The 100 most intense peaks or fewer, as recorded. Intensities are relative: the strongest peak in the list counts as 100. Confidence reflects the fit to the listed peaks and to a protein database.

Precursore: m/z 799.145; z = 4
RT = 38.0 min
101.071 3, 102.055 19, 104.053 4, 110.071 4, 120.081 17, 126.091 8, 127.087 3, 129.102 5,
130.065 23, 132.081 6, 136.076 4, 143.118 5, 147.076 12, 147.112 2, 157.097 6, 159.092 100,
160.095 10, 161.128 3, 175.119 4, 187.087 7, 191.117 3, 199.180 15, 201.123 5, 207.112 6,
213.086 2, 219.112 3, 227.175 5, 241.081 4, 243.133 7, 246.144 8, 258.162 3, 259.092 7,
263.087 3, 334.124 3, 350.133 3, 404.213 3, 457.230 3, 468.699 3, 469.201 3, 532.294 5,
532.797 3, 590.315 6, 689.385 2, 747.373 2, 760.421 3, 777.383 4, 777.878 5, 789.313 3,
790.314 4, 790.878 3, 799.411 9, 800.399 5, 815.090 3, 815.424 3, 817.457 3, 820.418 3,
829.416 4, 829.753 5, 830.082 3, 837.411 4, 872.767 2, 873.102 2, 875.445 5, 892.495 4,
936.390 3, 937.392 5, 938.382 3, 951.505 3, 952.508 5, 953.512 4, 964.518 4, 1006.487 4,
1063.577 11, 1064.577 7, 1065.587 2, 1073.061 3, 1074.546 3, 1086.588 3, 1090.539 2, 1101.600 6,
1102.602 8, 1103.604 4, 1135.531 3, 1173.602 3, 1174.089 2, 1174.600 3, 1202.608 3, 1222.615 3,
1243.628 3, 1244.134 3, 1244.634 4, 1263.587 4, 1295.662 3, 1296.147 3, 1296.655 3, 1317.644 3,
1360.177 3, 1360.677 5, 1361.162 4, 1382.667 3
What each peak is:
147.076,y2
246.144,y3
227.175,b2
457.230,b4
964.518,b8
1063.577,b9
532.294,b9++
1173.602,b19++
1360.177,y23-H2O++
1360.677,y23-NH3++
817.457,b7-H2O
1243.628,b21-H2O++
199.180,a2
350.133,int FSD
101.071,imm. Q
102.055,imm. E
110.071,imm. H
120.081,imm. F
159.092,imm. W
160.095,imm. W isotope
532.797,b9++ isotope
1064.577,b9 isotope
1065.587,b9 2nd isotope
1244.134,b21-H2O++ isotope
1244.634,b21-H2O++ 2nd isotope
Best match: LIDDLKHEVPIWK[Carbamyl]HQTFSDGTEEWVGA - doubtful
Precursor neutral mass: 3192.551 Da

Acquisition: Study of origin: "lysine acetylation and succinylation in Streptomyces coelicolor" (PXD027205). Derived from Streptomyces coelicolor. The sample: strain: M145; material: mycelium cells; medium: TSB with 50 mM glucose; time: log phase, 2 days. The enzyme used for digestion was trypsin. Peptides were fragmented with HCD and the spectra were recorded on Q Exactive HF-X.